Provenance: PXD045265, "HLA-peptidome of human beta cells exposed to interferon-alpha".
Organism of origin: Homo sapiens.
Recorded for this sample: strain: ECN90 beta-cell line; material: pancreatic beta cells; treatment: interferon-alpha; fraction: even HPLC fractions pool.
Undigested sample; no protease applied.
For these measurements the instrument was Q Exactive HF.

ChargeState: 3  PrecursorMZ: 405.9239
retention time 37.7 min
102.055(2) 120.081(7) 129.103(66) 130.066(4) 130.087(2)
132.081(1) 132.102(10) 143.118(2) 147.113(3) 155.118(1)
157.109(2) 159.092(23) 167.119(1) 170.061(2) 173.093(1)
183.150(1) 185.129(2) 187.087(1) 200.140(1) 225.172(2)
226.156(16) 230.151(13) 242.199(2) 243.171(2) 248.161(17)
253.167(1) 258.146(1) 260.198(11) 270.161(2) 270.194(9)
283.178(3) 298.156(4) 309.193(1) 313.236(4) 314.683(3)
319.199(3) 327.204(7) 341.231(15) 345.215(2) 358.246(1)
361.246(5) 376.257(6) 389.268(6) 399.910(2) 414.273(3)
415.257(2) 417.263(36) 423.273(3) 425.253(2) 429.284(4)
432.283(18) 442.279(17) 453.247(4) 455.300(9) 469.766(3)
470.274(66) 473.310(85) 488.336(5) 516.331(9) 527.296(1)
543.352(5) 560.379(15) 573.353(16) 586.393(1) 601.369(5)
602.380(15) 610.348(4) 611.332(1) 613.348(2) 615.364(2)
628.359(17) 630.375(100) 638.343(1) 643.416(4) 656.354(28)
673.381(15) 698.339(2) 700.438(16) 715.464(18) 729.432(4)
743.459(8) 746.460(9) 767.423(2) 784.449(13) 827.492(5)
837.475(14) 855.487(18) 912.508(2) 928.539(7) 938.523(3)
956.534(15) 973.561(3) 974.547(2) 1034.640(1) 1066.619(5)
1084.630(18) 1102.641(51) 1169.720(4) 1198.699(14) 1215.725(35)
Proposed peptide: RLFVGGIPKTK
Confidence: firm, 99%
Other contenders: none close
PTMs: none
Calculated mass: 1214.7499 Da
Explained intensity: 45%
Bonds covered: 9 of 10
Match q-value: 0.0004
Taxon: Homo sapiens
Fragment matches: 147.113 -> y1; 248.161 -> y2; 376.257 -> y3; 473.310 -> y4; 586.393 -> y5; 643.416 -> y6; 700.438 -> y7; 270.194 -> b2; 417.263 -> b3; 516.331 -> b4; 573.353 -> b5; 630.375 -> b6; 743.459 -> b7; 129.103 -> y1-H2O; 130.087 -> y1-NH3; 230.151 -> y2-H2O; 358.246 -> y3-H2O; 455.300 -> y4-H2O; 253.167 -> b2-NH3; 613.348 -> b6-NH3; 242.199 -> a2; 389.268 -> a3; 488.336 -> a4; 602.380 -> a6; 715.464 -> a7; 309.193 -> PKT-H2O internal; 327.204 -> PKT internal; 120.081 -> Imm-F
Likely interfering peptide: RLAEWKATKL/3 at m/z 405.91, with 132.102 -> y1; 260.198 -> y2; 341.231 -> b3; 361.246 -> y3; 432.283 -> y4; 470.274 -> b4; 560.379 -> y5; 656.354 -> b5; 746.460 -> y6; 784.449 -> b6; 855.487 -> b7; 956.534 -> b8; 1084.630 -> b9